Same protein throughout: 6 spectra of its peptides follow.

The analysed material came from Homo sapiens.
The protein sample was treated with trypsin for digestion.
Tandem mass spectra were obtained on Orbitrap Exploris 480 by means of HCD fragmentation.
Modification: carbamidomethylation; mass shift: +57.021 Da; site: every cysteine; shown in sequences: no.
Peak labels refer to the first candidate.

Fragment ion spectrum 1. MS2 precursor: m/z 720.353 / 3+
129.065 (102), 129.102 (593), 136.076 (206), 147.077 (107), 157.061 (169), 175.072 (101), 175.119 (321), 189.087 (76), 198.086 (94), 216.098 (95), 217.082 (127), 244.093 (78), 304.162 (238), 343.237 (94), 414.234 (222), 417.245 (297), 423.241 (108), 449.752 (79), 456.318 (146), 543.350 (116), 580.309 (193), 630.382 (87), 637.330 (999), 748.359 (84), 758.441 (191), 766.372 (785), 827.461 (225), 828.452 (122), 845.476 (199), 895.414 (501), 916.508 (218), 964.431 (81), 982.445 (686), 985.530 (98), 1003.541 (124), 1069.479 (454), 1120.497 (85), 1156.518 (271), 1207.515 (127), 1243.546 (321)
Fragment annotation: immonium Y at 136.076 | int(SS-CO) at 147.077 | int(SS-H2O) at 157.061 | int(SS) at 175.072 | y1 at 175.119 | int(SE-CO) at 189.087 | int(SQ-H2O) at 198.086 | int(SQ) at 216.098 | int(SE) at 217.082 | y2 at 304.162 | b3 at 343.237 | b8-H2O²⁺ at 414.234 | y3 at 417.245 | b8²⁺ at 423.241 | b9-H2O²⁺ at 449.752 | b4 at 456.318 | b5 at 543.350 | y4 at 580.309 | b6 at 630.382 | y5 at 637.330 | y6-H2O at 748.359 | b7 at 758.441 | y6 at 766.372 | b8-H2O at 827.461 | b8-NH3 at 828.452 | b8 at 845.476 | y7 at 895.414 | b9 at 916.508 | y8-H2O at 964.431 | y8 at 982.445 | b10-H2O at 985.530 | b10 at 1003.541 | y9 at 1069.479 | y10 at 1156.518 | y11 at 1243.546
Candidate sequences:
- KITLSSQSASSSSEEGYLER, probability 99%

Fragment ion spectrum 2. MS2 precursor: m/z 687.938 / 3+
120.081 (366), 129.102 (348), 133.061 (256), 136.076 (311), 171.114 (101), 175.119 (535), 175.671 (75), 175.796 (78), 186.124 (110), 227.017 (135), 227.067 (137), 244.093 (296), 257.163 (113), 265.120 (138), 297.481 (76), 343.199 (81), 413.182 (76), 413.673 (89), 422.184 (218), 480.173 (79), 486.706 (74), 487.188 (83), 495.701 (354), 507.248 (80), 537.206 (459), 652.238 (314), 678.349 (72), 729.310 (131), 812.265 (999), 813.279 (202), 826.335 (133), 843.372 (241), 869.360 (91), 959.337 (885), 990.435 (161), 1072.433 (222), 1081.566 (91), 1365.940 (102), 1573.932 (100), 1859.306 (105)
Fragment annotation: immonium F at 120.081 | y1 at 175.119 | int(GK) at 186.124 | b2-NH3 at 227.067 | b2 at 244.093 | b8-H2O²⁺ at 413.182 | b8-NH3²⁺ at 413.673 | b8²⁺ at 422.184 | y7²⁺ at 480.173 | b9-NH3²⁺ at 487.188 | b9²⁺ at 495.701 | y4 at 537.206 | y5 at 652.238 | b7 at 729.310 | y6 at 812.265 | b8-NH3 at 826.335 | b8 at 843.372 | y7 at 959.337 | y8 at 1072.433
Candidate sequences:
- DQGKNADNM(+15.99)LFCDSCDR, probability 99%

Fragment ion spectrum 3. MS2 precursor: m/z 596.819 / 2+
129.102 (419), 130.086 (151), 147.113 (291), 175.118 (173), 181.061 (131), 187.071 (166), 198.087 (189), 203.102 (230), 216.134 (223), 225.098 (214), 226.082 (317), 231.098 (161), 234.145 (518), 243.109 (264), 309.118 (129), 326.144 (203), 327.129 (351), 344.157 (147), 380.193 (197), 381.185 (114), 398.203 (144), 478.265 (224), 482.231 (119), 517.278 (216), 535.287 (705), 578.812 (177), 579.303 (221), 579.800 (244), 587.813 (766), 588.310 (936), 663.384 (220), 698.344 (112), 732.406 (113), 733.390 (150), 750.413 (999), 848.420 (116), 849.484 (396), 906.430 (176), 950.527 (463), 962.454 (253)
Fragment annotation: y1-H2O at 129.102 | y1-NH3 at 130.086 | y1 at 147.113 | y2-H2O at 216.134 | b2-H2O at 225.098 | b2-NH3 at 226.082 | y2 at 234.145 | b2 at 243.109 | b3-H2O at 326.144 | b3-NH3 at 327.129 | b3 at 344.157 | b8-NH3²⁺ at 398.203 | y4 at 478.265 | y5-H2O at 517.278 | y5 at 535.287 | parent-H2O²⁺ at 587.813 | parent-NH3²⁺ at 588.310 | y6 at 663.384 | b7-NH3 at 698.344 | y7-H2O at 732.406 | y7-NH3 at 733.390 | y7 at 750.413 | y8 at 849.484 | y9 at 950.527
Candidate sequences:
- QNTVSKGPFSK, probability 99%

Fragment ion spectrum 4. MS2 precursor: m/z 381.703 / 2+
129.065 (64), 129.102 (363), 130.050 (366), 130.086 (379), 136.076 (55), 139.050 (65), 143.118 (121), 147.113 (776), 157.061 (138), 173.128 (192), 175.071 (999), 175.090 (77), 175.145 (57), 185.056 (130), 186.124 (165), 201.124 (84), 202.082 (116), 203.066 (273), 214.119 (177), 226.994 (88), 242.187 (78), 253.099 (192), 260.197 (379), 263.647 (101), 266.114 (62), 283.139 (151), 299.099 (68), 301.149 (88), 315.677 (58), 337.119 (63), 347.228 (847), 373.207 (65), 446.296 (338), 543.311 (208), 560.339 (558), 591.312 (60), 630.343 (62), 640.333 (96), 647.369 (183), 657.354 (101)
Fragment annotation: y1-H2O at 129.102 | y1-NH3 at 130.086 | y1 at 147.113 | int(SL-CO) at 173.128 | a2 at 175.071 | b2-H2O at 185.056 | int(NV-CO) at 186.124 | int(SL) at 201.124 | int(SN) at 202.082 | b2 at 203.066 | int(NV) at 214.119 | y2-H2O at 242.187 | y2 at 260.197 | int(SNV-H2O) at 283.139 | b3-H2O at 299.099 | int(SNV) at 301.149 | y6-NH3²⁺ at 315.677 | y3 at 347.228 | y4 at 446.296 | y5-NH3 at 543.311 | y5 at 560.339 | y6-NH3 at 630.343 | y6 at 647.369
Candidate sequences:
- DSNVSLK, probability 99%

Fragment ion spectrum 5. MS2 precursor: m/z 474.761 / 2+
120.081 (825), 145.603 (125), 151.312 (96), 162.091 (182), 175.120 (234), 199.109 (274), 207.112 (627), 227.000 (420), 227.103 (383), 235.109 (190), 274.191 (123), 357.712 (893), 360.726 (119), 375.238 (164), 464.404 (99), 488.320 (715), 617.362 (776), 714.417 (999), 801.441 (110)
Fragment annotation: immonium F at 120.081 | y1 at 175.120 | int(PE-CO) at 199.109 | a2 at 207.112 | int(PE) at 227.103 | b2 at 235.109 | y2 at 274.191 | y6²⁺ at 357.712 | y3 at 375.238 | y4 at 488.320 | y5 at 617.362 | y6 at 714.417 | y7 at 801.441
Candidate sequences:
- FSPELTVR, probability 99%

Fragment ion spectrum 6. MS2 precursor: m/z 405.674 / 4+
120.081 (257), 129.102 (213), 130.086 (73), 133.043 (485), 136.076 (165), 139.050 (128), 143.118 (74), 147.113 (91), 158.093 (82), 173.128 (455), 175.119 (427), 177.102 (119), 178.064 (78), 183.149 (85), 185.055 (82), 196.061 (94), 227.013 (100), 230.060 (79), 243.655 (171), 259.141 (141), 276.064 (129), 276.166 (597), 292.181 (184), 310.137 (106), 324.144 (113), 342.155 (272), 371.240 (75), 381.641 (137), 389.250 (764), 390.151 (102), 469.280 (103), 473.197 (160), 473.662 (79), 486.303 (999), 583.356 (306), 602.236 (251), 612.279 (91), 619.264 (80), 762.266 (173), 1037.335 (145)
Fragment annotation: immonium F at 120.081 | immonium C(cam) at 133.043 | y1-NH3 at 158.093 | y1 at 175.119 | a2 at 177.102 | y4²⁺ at 243.655 | y2-NH3 at 259.141 | int(CD) at 276.064 | y2 at 276.166 | y5²⁺ at 292.181 | int(DPP) at 310.137 | b3-H2O at 324.144 | b3 at 342.155 | y3-H2O at 371.240 | b6²⁺ at 381.641 | y3 at 389.250 | y4-NH3 at 469.280 | b4 at 473.197 | y4 at 486.303 | y5 at 583.356 | b5 at 602.236 | b6 at 762.266 | b8 at 1037.335
Candidate sequences:
- GFHMECCDPPLTR, probability 99%

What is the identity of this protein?
Histone acetyltransferase KAT6A (KAT6A, Q92794).